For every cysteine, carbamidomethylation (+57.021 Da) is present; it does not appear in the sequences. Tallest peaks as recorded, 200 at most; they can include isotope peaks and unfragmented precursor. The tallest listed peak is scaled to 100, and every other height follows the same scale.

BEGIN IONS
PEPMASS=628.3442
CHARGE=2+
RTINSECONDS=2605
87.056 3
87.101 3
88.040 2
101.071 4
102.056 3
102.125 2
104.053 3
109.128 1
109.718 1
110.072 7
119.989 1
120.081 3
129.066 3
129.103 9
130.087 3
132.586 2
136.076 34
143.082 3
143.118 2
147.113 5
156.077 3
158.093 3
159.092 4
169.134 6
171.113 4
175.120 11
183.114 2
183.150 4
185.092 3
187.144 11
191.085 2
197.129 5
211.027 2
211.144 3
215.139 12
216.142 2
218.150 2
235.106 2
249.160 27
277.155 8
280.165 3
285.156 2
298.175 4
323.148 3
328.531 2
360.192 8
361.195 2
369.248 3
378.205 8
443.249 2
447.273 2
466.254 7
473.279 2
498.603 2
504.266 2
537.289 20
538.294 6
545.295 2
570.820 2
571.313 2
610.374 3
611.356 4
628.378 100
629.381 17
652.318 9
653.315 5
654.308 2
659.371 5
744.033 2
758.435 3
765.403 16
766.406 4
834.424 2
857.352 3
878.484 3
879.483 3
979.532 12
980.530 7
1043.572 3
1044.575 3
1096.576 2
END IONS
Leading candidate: YITIIDAPGHR
How sure: confident, 99%
Runners-up: n/a
Formula: C57H90N16O16
Matched intensity: 46%
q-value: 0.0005
Order taken from the database: Y1-I2, P8-H10
Marked peaks: {"136.076": "immonium Y", "249.160": "a2", "537.289": "y5", "765.403": "y7", "979.532": "y9", "215.139": "int. IT", "175.120": "y1", "187.144": "int. IT-CO", "652.318": "y6", "378.205": "b3", "277.155": "b2", "360.192": "b3-H2O", "466.254": "y4", "110.072": "immonium H", "980.530": "y9 13C", "538.294": "y5 13C", "197.129": "int. IT-H2O", "766.406": "y7 13C", "879.483": "y8 13C", "878.484": "y8", "158.093": "y1-NH3", "473.279": "b4-H2O", "443.249": "int. TIID", "216.142": "int. IT 13C", "361.195": "b3-H2O 13C", "88.040": "immonium D"}

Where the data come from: Digested with trypsin. Acquired with HCD fragmentation.